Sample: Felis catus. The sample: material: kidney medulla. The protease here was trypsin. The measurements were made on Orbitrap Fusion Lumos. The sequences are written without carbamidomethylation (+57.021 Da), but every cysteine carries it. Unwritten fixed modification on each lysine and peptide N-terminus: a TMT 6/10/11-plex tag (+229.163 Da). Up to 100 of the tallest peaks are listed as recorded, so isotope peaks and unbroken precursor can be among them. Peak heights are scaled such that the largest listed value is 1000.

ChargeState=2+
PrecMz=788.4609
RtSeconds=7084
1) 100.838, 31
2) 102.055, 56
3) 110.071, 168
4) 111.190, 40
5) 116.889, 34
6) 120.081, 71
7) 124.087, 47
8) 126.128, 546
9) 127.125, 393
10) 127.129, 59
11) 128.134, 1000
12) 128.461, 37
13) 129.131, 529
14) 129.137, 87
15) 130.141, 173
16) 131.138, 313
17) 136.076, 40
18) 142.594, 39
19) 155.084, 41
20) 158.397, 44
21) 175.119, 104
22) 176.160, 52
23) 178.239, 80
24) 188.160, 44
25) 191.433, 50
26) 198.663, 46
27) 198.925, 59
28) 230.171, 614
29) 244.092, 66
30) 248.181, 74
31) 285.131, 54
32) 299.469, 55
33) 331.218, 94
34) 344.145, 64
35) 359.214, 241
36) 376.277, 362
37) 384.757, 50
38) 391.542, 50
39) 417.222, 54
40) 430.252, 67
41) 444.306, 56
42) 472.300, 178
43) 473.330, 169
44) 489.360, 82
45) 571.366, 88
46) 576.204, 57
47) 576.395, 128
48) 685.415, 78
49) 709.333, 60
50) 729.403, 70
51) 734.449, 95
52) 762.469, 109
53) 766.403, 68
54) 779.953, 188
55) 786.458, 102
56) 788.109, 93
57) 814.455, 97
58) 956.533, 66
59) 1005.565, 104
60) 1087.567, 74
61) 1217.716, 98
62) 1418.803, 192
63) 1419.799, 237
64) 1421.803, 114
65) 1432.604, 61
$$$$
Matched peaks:
- 376.277: y1
- 489.360: y2
- 576.395: y3
- 762.469: y4
- 1005.565: y6
- 1217.716: y8
- 359.214: b1
- 472.300: b2
- 571.366: b3
- 685.415: b4
- 814.455: b5
- 1087.567: b7
- 331.218: a1
- 444.306: a2
- 786.458: a5
- 779.953: precursor-NH3++
- 102.055: imm. E
- 230.171: tag ion
- 126.128: reporter
- 127.125: reporter
- 127.129: reporter
- 128.134: reporter
- 129.131: reporter
- 129.137: reporter
- 130.141: reporter
- 131.138: reporter
Best candidate: ELVNEWSLK (secure, 99%)
Elemental formula: C67[13C]8H120N14[15N]2O20; Matched intensity: 67%; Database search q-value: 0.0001; Taxon: Felis catus; Observed mass: 1574.907 Da; Order not fixed by the main ion series: none